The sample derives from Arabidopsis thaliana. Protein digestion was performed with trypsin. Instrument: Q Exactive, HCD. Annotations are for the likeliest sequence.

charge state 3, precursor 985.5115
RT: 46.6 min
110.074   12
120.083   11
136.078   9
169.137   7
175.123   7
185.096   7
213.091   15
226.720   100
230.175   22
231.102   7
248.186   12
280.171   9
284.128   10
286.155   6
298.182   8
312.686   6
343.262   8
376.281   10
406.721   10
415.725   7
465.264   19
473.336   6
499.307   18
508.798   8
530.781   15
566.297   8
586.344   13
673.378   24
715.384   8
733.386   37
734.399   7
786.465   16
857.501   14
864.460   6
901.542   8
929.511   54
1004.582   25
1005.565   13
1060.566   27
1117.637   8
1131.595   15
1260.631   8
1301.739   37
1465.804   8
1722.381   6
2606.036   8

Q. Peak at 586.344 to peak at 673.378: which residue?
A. The match is serine (S): gap 87.034, residue mass 87.032.

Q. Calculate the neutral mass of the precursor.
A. Take the m/z, subtract 1.00728, multiply what remains by 3, and you get 2953.513 Da.

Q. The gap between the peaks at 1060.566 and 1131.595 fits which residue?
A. Subtraction gives 71.029, which matches the residue mass of alanine (A) (71.037).

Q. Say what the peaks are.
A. 120.083 is immonium F, 136.078 is immonium Y, 175.123 is y1, 185.096 is internal PS, 213.091 is internal ET-H2O, 230.175 is cleaved tag, 231.102 is internal ET, 280.171 is internal TPV-H2O, 286.155 is y2-NH3, 298.182 is internal TPV, 343.262 is b1, 499.307 is y4, 586.344 is y5, 673.378 is y6, 715.384 is b4-H2O, 733.386 is b4, 734.399 is b4 isotope, 786.465 is y7, 857.501 is y8, 929.511 is b6, 1004.582 is y9, 1060.566 is b7, 1117.637 is y10, 1131.595 is b8, 1260.631 is b9, 1301.739 is y12

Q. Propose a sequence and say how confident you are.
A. (tmt)-IEC(cam)TPVMAETEYPSIFAISSPVQR (0.99)

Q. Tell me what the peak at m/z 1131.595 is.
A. m/z: 1131.595 | Ion: b8 | Description: the first 8 residues (IECTPVMA), charge 1+

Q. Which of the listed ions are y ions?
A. y1, y4, y5, y6, y7, y8, y9, y10 and y12.

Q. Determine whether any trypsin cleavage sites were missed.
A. Zero missed sites.

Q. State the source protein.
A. 187-kDa microtubule-associated protein AIR9 (AIR9, F4IIU4), residues 566 to 589; number of other genes with the same peptide: 1.